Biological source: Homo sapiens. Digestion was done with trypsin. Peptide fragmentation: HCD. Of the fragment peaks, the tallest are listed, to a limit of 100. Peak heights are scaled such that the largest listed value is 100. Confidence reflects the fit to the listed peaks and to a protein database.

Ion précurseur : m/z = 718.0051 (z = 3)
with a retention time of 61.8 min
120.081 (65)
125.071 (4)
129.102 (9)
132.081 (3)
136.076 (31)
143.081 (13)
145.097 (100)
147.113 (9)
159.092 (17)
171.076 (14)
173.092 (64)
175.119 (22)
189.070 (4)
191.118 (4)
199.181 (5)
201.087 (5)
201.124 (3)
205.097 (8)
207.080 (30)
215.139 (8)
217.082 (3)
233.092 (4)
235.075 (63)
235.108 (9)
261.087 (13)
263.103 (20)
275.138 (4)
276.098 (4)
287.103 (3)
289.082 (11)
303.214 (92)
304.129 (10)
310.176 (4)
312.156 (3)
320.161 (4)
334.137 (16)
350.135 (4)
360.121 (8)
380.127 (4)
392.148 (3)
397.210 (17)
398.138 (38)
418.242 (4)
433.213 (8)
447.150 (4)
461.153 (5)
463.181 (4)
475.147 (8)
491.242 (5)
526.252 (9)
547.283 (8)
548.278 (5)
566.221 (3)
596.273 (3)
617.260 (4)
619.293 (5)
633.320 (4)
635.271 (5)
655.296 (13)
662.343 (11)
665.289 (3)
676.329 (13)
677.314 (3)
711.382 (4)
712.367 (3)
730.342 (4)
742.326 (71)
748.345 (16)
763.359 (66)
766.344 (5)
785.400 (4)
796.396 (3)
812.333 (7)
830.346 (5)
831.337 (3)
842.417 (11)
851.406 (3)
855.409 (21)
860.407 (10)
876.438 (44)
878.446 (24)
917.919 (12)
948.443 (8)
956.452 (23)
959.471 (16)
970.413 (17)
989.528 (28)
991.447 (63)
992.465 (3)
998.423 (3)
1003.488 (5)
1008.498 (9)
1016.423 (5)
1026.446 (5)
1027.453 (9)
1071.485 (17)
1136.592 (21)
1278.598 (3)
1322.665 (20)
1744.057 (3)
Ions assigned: 175.119 y1 +R | 303.214 y2 +K | 418.242 y3 +D | 547.283 y4 +E | 676.329 y5 +E | 763.359 y6 +S | 876.438 y7 +I | 989.528 y8 +L | 1136.592 y9 +F | 1322.665 y10 +W | 711.382 y11++ +V | 842.417 y13++ +DF | 959.471 y15++ +YA | 235.075 b2 +M[+15.9949]S | 398.138 b3 +Y | 830.346 b7 | 1016.423 b8 +W | 171.076 b2-CH4SO | 334.137 b3-CH4SO | 380.127 b3-H2O | 766.344 b7-CH4SO | 812.333 b7-H2O | 998.423 b8-H2O | 207.080 a2 | 201.124 IS internal | 217.082 SE internal | 235.108 YA internal | 263.103 DF internal | 350.135 YAD internal | 461.153 SEED internal | 120.081 F immonium | 136.076 Y immonium | 159.092 W immonium
Rank 1: M[+15.9949]SYADFVWFLISEEDKR
P(correct): 99%
Mods: oxidation on M1
Elemental formula: C99H142N22O30S
Calculated mass: 2150.9983 Da
Precursor mass error: -2.2 ppm
Intensity explained: 48%
Bond coverage: 14 of 16
Taxon: Homo sapiens
Neutral mass: 2150.993 Da